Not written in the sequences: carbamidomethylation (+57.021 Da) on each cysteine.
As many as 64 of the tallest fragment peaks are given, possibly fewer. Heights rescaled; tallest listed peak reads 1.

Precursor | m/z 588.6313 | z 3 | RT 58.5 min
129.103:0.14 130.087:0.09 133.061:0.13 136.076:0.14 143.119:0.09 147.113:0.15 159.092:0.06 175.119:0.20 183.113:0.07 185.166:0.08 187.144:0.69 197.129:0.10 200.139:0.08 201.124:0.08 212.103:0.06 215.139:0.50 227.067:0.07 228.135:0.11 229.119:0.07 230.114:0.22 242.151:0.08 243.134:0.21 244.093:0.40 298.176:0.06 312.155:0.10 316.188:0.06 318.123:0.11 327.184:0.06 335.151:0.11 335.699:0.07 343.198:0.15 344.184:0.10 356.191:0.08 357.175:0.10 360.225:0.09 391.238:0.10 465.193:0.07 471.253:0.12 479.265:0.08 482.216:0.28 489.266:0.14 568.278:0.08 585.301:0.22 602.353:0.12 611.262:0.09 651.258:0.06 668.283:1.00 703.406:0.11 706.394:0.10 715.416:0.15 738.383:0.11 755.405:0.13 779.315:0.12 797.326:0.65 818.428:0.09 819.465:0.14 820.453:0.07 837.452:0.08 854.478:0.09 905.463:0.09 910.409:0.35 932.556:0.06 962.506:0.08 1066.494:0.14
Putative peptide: TQLQNIGVLEGEFCR [very high]
Formula: C75H122N22O25S
Explained intensity: 56%
Bond coverage: 13 of 14
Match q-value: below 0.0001
Residues whose order the peaks leave open: T1-Q2
Interpreted peaks: y1 at 175.119, internal NI-CO at 200.139, b2-H2O at 212.103, internal LE-CO at 215.139, internal NI at 228.135, b2 at 230.114, internal QL at 242.151, internal LE at 243.134, y2-NH3 at 318.123, y2 at 335.151, b3 at 343.198, internal LQN at 356.191, y3-NH3 at 465.193, b4 at 471.253, y3 at 482.216, b5-NH3 at 568.278, b5 at 585.301, y4 at 611.262, y5-NH3 at 651.258, y5 at 668.283, b7-NH3 at 738.383, b7 at 755.405, y6-H2O at 779.315, y6 at 797.326, b8-NH3 at 837.452, b8 at 854.478, y7 at 910.409, y9 at 1066.494

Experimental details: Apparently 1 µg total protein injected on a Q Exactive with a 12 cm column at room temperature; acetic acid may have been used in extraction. enzyme=trypsin. Ion dissociation was performed by HCD.